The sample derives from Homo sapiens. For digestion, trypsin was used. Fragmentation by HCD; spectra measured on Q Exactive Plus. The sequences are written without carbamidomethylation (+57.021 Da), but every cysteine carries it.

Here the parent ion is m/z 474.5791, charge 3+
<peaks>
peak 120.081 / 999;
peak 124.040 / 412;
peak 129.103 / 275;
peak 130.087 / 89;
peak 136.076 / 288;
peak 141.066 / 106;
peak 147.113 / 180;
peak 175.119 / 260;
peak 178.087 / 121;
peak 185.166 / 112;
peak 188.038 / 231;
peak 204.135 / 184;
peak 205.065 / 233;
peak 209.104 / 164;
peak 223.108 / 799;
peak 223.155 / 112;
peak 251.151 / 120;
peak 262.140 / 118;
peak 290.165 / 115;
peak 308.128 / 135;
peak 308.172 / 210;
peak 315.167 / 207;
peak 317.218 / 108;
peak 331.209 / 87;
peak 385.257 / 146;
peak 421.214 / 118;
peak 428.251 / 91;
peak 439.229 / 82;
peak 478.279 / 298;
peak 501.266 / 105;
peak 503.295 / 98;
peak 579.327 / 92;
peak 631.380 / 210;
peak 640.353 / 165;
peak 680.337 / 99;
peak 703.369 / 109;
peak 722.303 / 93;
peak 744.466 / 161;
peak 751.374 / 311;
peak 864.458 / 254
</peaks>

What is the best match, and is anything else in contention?
SYVAHLASDFGVR (99%)

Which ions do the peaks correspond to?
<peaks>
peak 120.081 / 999 F immonium;
peak 124.040 / 412 ?;
peak 129.103 / 275 ?;
peak 130.087 / 89 ?;
peak 136.076 / 288 Y immonium;
peak 141.066 / 106 ?;
peak 147.113 / 180 ?;
peak 175.119 / 260 y1;
peak 178.087 / 121 ?;
peak 185.166 / 112 ?;
peak 188.038 / 231 ?;
peak 204.135 / 184 ?;
peak 205.065 / 233 ?;
peak 209.104 / 164 AH internal;
peak 223.108 / 799 a2;
peak 223.155 / 112 HL-CO internal;
peak 251.151 / 120 HL internal;
peak 262.140 / 118 ?;
peak 290.165 / 115 ?;
peak 308.128 / 135 ?;
peak 308.172 / 210 VAH internal;
peak 315.167 / 207 ?;
peak 317.218 / 108 ?;
peak 331.209 / 87 y3;
peak 385.257 / 146 ?;
peak 421.214 / 118 ?;
peak 428.251 / 91 ?;
peak 439.229 / 82 ?;
peak 478.279 / 298 y4;
peak 501.266 / 105 y9++;
peak 503.295 / 98 ?;
peak 579.327 / 92 ?;
peak 631.380 / 210 ?;
peak 640.353 / 165 ?;
peak 680.337 / 99 y6;
peak 703.369 / 109 ?;
peak 722.303 / 93 ?;
peak 744.466 / 161 ?;
peak 751.374 / 311 y7;
peak 864.458 / 254 y8
</peaks>

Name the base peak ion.
Peak m/z 120.081 -> F immonium: the immonium ion of phenylalanine.

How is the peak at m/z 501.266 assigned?
The ion observed at m/z 501.266 is y9++. It represents the last 9 residues (HLASDFGVR), charge 2+.

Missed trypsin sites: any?
No.